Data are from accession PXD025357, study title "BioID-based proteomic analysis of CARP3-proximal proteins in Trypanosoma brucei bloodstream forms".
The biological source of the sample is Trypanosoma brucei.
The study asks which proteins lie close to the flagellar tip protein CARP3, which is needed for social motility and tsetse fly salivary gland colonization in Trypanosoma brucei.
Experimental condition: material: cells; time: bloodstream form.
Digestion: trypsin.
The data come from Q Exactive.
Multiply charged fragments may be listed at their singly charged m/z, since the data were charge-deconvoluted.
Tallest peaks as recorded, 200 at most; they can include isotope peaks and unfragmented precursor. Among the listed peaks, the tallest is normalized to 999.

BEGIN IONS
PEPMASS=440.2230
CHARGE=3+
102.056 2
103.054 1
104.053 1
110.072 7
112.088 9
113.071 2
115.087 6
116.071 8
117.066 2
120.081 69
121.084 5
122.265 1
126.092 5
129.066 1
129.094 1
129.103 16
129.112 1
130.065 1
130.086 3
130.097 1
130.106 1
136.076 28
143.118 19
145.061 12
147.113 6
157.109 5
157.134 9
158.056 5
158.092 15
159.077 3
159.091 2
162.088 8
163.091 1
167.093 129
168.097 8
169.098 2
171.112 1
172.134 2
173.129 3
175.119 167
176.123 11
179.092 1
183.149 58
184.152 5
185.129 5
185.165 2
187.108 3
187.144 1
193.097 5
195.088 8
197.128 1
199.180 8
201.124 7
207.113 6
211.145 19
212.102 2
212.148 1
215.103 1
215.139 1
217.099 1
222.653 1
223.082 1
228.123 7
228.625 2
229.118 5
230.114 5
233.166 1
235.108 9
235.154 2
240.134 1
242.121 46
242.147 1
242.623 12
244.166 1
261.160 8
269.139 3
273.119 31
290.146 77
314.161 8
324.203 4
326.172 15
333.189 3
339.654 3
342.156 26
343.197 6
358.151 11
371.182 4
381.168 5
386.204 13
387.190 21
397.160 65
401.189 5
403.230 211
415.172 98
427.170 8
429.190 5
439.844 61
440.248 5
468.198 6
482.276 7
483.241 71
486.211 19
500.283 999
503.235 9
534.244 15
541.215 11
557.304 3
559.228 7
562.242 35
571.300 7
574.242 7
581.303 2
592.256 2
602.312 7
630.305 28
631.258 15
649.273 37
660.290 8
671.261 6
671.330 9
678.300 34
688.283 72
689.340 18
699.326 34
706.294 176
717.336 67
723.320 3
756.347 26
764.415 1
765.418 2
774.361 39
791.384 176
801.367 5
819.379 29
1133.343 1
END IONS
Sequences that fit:
#1 GYH(+57.02)FSGIPLDR	about even, 40%
#2 (+57.02)-GYHFSGIPLDR	less likely, 35%
#3 something unlisted	less likely, 25%
Too few site-determining ions to place the modification firmly.
Peak identities (first sequence):
110.07,imm. H
112.09,imm. R-NH3
117.07,internal SG-CO
120.08,imm. F
121.08,imm. F isotope
129.11,imm. R
136.08,imm. Y
143.12,internal GI-CO
145.06,internal SG
157.11,y1-H2O
158.09,y1-NH3
171.11,internal GI
175.12,y1
176.12,y1 isotope
183.15,internal IP-CO
184.15,internal IP-CO isotope
193.10,a2
201.12,internal LD-CO
207.11,internal FS-CO
211.15,internal IP
212.15,internal IP isotope
217.10,internal FS-H2O
229.12,internal LD
235.11,internal FS
273.12,y2-NH3
290.15,y2
314.16,internal H(+57.02)F-CO
326.17,internal PLD
342.16,internal H(+57.02)F
358.15,internal YH(+57.02)
386.20,y3-NH3
397.16,b3-H2O
401.19,b7-H2O^2+
403.23,y3
415.17,b3
429.19,internal H(+57.02)FS
482.28,y4-H2O
486.21,internal H(+57.02)FSG
500.28,y4
534.24,a4
562.24,b4
592.26,internal YH(+57.02)FS
631.26,b5-H2O
649.27,b5
678.30,a6
688.28,b6-H2O
706.29,b6
791.38,a7
801.37,b7-H2O
819.38,b7